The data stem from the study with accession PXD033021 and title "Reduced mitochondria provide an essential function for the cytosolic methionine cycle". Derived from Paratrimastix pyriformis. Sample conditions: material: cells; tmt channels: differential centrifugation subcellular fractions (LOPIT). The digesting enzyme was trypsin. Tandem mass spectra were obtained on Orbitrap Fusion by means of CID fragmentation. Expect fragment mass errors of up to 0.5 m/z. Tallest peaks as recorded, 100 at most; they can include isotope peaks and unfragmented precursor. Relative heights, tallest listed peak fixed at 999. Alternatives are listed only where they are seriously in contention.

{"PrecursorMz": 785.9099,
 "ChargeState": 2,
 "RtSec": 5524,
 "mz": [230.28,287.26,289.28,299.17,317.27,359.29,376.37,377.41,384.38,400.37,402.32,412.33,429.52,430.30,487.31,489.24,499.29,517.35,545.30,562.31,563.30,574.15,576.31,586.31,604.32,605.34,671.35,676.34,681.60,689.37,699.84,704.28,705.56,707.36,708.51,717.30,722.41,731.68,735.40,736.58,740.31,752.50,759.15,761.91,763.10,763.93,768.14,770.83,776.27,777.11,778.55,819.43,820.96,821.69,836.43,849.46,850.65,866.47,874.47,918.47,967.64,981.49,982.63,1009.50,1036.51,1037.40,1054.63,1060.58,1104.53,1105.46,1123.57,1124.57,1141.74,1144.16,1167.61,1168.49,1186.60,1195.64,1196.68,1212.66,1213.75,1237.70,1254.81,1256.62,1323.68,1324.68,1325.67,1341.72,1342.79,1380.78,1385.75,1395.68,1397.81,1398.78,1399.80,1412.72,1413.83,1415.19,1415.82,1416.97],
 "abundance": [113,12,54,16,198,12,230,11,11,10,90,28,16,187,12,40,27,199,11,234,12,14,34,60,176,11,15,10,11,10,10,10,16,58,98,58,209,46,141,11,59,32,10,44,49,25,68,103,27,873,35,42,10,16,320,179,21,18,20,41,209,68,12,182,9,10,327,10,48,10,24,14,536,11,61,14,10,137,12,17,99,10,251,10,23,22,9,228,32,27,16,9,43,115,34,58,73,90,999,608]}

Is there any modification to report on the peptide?
Reportable modification: yes; a TMT 6/10/11-plex tag on the N-terminus, carbamidomethylation on C7 and a TMT 6/10/11-plex tag on K9.

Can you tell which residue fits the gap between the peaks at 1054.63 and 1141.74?
The two peaks differ by 87.11; this matches serine (S), residue mass 87.03.

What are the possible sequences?
(tmt)-SLSSMNC(cam)WK(tmt) [99%]

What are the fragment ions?
m/z 777.11: precursor-H2O++
m/z 1141.74: y7
m/z 1054.63: y6
m/z 836.43: y4
m/z 1254.81: y8
m/z 562.31: y2
m/z 376.37: y1
m/z 967.64: y5
m/z 722.41: y3
m/z 517.35: b3
m/z 317.27: b1
m/z 430.30: b2
m/z 1009.50: b7
m/z 849.46: b6
m/z 604.32: b4
m/z 735.40: b5
m/z 1195.64: b8
m/z 402.32: a2
m/z 981.49: a7
m/z 1167.61: a8
m/z 586.31: b4-H2O
m/z 707.36: a5
m/z 717.30: b5-H2O
m/z 289.28: a1
m/z 819.43: y4-NH3
m/z 489.24: a3
m/z 576.31: a4
m/z 412.33: b2-H2O
m/z 499.29: b3-H2O
m/z 1123.57: y7-H2O
m/z 850.65: b6 iso1
m/z 1196.68: b8 iso1
m/z 563.30: y2 iso1
m/z 605.34: b4 iso1
m/z 736.58: b5 iso1
m/z 377.41: y1 iso1

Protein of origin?
Ubiquitinconjugating enzyme subfamily protein (PAPYR_6789, A0ABQ8UK41), residues 947 to 955.